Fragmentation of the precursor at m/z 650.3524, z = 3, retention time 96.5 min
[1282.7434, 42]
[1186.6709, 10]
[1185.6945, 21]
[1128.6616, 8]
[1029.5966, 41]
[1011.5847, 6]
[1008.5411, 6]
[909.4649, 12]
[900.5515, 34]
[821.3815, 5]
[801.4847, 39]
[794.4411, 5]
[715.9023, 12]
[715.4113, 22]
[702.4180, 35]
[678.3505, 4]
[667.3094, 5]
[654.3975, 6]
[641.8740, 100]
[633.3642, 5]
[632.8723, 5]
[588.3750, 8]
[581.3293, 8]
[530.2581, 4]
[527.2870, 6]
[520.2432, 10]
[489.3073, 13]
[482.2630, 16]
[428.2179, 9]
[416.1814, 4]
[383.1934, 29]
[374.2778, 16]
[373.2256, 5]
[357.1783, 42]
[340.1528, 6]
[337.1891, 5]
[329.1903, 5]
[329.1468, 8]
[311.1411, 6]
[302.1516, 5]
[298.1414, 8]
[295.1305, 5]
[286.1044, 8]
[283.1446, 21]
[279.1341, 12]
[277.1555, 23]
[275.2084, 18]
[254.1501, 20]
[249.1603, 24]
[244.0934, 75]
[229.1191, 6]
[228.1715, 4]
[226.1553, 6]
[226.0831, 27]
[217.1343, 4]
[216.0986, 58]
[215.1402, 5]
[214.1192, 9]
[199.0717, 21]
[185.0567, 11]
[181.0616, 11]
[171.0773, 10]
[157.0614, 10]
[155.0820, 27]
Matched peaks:
641.8740 → y(12)++
244.0934 → b(2)
216.0986 → a(2)
1282.7434 → y(12)
357.1783 → b(3)
1029.5966 → y(9)
801.4847 → y(7)
702.4180 → y(6)
900.5515 → y(8)
383.1934 → internal PGVE
226.0831 → b(2)-H2O
155.0820 → internal PG
249.1603 → internal LY-CO
277.1555 → internal LY
715.4113 → y(13)++
283.1446 → internal YF-CO
1185.6945 → y(11)
254.1501 → internal PGV
275.2084 → y(2)
374.2778 → y(3)
482.2630 → internal PGVEV
489.3073 → y(4)
520.2432 → b(4)
428.2179 → internal VNVD
214.1192 → internal VN
588.3750 → y(5)
581.3293 → internal PGVEVV
1128.6616 → y(10)
329.1468 → internal NVD
311.1411 → internal YF
340.1528 → b(3)-NH3
229.1191 → internal VE
1011.5847 → y(9)-H2O
821.3815 → b(7)
633.3642 → y(12)-NH3++
302.1516 → internal FPG
632.8723 → y(12)-H2O++
667.3094 → b(5)
228.1715 → internal VK
Candidates:
1. NELYFPGVEVVNVDVKK (99%)
Modifications: none
Error: +2.5 ppm
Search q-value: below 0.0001
Organism: Bombyx mori
Measured neutral mass: 1948.035 Da
Stretches of unproven order: N1-E2

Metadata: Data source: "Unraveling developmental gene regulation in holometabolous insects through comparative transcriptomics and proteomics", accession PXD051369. The origin of the sample is Bombyx mori. Sample conditions: material: whole animal; time: pupa, day 3 post-pupation; stage: pupa. Protease for the digest: trypsin. Spectra from Orbitrap Exploris 480, fragmentation method HCD.